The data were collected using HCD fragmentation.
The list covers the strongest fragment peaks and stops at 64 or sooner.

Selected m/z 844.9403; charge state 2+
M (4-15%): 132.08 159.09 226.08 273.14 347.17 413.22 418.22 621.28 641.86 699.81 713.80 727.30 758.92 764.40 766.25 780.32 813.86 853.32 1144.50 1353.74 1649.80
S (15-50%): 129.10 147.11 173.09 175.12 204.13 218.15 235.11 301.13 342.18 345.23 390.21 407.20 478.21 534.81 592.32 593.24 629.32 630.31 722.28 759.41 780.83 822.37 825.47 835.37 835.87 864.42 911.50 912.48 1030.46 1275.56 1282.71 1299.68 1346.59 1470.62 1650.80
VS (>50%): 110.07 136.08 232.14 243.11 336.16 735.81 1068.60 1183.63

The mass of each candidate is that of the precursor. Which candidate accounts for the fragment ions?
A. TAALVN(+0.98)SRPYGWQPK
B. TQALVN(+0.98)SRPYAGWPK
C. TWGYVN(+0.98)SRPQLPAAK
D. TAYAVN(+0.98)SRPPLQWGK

TAYAVN(+0.98)SRPPLQWGK, labeled D.

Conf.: probable
Explained peaks:
- 147.11: y1
- 204.13: y2
- 390.21: y3
- 825.47: y7
- 1068.60: y9
- 534.81: y9^2
- 1183.63: y10
- 592.32: y10^2
- 1282.71: y11
- 641.86: y11^2
- 1353.74: y12
- 173.09: b2
- 336.16: b3
- 407.20: b4
- 621.28: b6
- 864.42: b8
- 1299.68: b12
- 129.10: y1-H2O
- 136.08: imm Y
- 159.09: imm W